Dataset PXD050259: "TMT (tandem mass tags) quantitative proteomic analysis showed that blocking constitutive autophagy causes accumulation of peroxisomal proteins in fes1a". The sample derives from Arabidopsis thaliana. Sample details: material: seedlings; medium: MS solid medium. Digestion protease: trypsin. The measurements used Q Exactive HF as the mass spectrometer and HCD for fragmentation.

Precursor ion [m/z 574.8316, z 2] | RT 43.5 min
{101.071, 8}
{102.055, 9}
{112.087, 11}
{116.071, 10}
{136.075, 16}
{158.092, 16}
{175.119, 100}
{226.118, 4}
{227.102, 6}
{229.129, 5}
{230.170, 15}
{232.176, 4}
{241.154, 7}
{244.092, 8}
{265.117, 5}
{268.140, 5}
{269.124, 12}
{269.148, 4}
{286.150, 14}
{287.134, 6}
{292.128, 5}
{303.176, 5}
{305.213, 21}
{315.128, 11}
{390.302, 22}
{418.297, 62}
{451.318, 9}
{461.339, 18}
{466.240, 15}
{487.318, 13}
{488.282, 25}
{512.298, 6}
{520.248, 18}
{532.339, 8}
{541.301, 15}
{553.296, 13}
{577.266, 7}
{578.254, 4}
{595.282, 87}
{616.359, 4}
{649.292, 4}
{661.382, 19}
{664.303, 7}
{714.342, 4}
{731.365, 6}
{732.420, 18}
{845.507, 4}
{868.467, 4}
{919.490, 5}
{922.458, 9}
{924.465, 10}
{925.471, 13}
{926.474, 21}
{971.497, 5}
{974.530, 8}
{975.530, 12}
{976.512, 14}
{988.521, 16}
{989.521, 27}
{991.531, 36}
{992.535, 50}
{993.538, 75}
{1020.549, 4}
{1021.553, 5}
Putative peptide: (+304.21)-INEALER 99%
Modified residues: a TMTpro tag on the N-terminus
Elemental formula: C43[13C]7H86N12[15N]2O16
Calculated monoisotopic mass: 1147.6522 Da
Precursor mass error: -3.1 ppm
Intensity explained: 35%
Backbone bonds with an ion: 6 of 6
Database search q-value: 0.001
Neutral mass: 1147.649 Da
Order taken from the database: none
Assigned peaks:
{101.071, 8} <?>
{102.055, 9} <imm. E>
{112.087, 11} <imm. R-NH3>
{116.071, 10} <?>
{136.075, 16} <?>
{158.092, 16} <y1-NH3>
{175.119, 100} <y1>
{226.118, 4} <?>
{227.102, 6} <?>
{229.129, 5} <?>
{230.170, 15} <?>
{232.176, 4} <?>
{241.154, 7} <?>
{244.092, 8} <?>
{265.117, 5} <?>
{268.140, 5} <?>
{269.124, 12} <?>
{269.148, 4} <?>
{286.150, 14} <y2-H2O>
{287.134, 6} <y2-NH3>
{292.128, 5} <?>
{303.176, 5} <?>
{305.213, 21} <whole tag>
{315.128, 11} <int(NEA)>
{390.302, 22} <a1>
{418.297, 62} <b1>
{451.318, 9} <?>
{461.339, 18} <?>
{466.240, 15} <?>
{487.318, 13} <?>
{488.282, 25} <y4>
{512.298, 6} <?>
{520.248, 18} <?>
{532.339, 8} <b2>
{541.301, 15} <?>
{553.296, 13} <?>
{577.266, 7} <?>
{578.254, 4} <?>
{595.282, 87} <?>
{616.359, 4} <?>
{649.292, 4} <?>
{661.382, 19} <b3>
{664.303, 7} <?>
{714.342, 4} <y6-NH3>
{731.365, 6} <y6>
{732.420, 18} <b4>
{845.507, 4} <b5>
{868.467, 4} <?>
{919.490, 5} <?>
{922.458, 9} <?>
{924.465, 10} <?>
{925.471, 13} <?>
{926.474, 21} <?>
{971.497, 5} <?>
{974.530, 8} <?>
{975.530, 12} <?>
{976.512, 14} <?>
{988.521, 16} <?>
{989.521, 27} <?>
{991.531, 36} <?>
{992.535, 50} <?>
{993.538, 75} <?>
{1020.549, 4} <?>
{1021.553, 5} <?>